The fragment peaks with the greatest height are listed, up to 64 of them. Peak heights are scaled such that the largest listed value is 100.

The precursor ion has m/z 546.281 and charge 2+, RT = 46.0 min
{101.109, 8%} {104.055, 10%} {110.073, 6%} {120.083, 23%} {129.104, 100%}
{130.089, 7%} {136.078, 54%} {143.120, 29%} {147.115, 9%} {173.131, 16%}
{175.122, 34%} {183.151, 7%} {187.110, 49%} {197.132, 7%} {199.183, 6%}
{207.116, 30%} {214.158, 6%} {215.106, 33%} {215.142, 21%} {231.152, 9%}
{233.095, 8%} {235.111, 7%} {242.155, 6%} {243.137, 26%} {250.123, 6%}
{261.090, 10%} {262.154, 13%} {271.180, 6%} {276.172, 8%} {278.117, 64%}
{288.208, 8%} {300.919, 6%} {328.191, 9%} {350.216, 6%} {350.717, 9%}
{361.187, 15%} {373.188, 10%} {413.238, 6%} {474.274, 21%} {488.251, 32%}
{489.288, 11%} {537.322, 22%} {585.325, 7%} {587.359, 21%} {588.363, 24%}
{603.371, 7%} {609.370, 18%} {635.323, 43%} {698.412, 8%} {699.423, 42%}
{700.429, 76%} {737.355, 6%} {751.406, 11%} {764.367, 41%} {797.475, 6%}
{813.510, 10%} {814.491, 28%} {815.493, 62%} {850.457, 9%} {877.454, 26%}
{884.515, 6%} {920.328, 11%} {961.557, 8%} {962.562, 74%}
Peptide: DVIEFPESR, probability 99%
Protein: Glutamate 5-kinase (proB, A0AAW9JWM8)
Residues: 114-122
Neutral mass: 1090.547 Da
Order taken from the database: D1-V2, P6-E7
Peak annotations:
- immonium F, 120.083
- y1, 175.122
- a2, 187.110
- b2, 215.106
- y2, 262.154
- b3, 328.191
- y3-H2O, 373.188
- y4, 488.251
- y5, 635.323
- y6, 764.367
- y7, 877.454
Apparently also in the isolation window: KFNLLIGER, 2+, precursor 545.33. Ions: b2 276.172, y3 361.187, y4 474.274, y5 587.359, y7 814.491, y8 961.557

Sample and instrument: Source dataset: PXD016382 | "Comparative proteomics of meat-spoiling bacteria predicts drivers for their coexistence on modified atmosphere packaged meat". Digestion enzyme: trypsin. Instrument = Q Exactive HF-X; fragmentation = HCD.